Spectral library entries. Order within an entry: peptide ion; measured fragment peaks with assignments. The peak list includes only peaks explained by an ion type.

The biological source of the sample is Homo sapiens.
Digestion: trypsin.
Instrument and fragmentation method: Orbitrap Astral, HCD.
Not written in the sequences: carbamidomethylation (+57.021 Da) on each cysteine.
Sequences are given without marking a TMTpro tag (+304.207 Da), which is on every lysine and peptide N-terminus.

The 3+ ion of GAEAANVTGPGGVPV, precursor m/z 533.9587
212.101, 22 [int(GPG)]
215.138, 100 [y2]
257.126, 5 [int(AAN)]
269.123, 13 [int(GPGG)]
311.173, 11 [int(PGGV)]
362.236, 7 [b1]
433.277, 16 [b2]
562.315, 41 [b3]
633.347, 28 [b4]
704.391, 47 [b5]
818.429, 47 [b6]
917.495, 13 [b7]
1000.540, 12 [b8-H2O]
1018.551, 9 [b8]
1075.578, 15 [b9]
Assignment confidence: almost certain

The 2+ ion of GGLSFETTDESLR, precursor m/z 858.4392
120.080, 27 [imm. F]
157.107, 22 [y1-H2O]
175.118, 88 [y1]
375.234, 40 [y3]
504.279, 100 [y4]
532.342, 77 [b3]
619.308, 35 [y5]
619.376, 25 [b4]
821.397, 17 [y7]
849.421, 19 [parent-H2O 2+]
895.498, 19 [b6]
1184.534, 39 [y10]
1541.737, 20 [b12]
Assignment confidence: almost certain

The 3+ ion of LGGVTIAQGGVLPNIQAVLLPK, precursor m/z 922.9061
200.103, 4 [int(AQ)]
212.103, 26 [int(PN)]
243.108, 9 [int(QGG)]
299.173, 7 [int(QAV)]
325.185, 29 [int(LPN)]
418.297, 9 [b1]
451.316, 8 [y1]
453.247, 11 [int(PNIQ)]
475.321, 5 [b2]
524.281, 10 [int(PNIQA)]
548.375, 100 [y2]
631.408, 22 [b4]
661.457, 17 [y3]
714.448, 6 [b5-H2O]
732.451, 19 [b5]
774.539, 7 [y4]
845.541, 17 [b6]
898.577, 3 [b7-H2O]
916.576, 20 [b7]
1044.637, 14 [b8]
1257.745, 22 [b11]
1370.841, 21 [b12]
1396.880, 5 [y10]
1581.932, 4 [b14]
Assignment confidence: almost certain

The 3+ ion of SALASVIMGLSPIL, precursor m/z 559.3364
114.090, 20 [y1-H2O]
342.238, 100 [y3]
463.285, 36 [b2]
548.378, 16 [a3]
576.370, 29 [b3]
647.394, 88 [b4]
716.423, 95 [b5-H2O]
734.432, 56 [b5]
833.504, 51 [b6]
1077.622, 17 [b8]
1116.632, 21 [b9-H2O]
1134.653, 32 [b9]
Assignment confidence: almost certain

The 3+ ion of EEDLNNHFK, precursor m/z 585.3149
110.071, 100 [imm. H]
368.228, 12 [y3 2+]
451.322, 44 [y1]
530.295, 20 [y6-NH3 2+]
538.813, 13 [y6 2+]
563.300, 12 [b2]
598.387, 14 [y2]
678.329, 30 [b3]
735.442, 18 [y3]
791.414, 23 [b4]
Assignment confidence: almost certain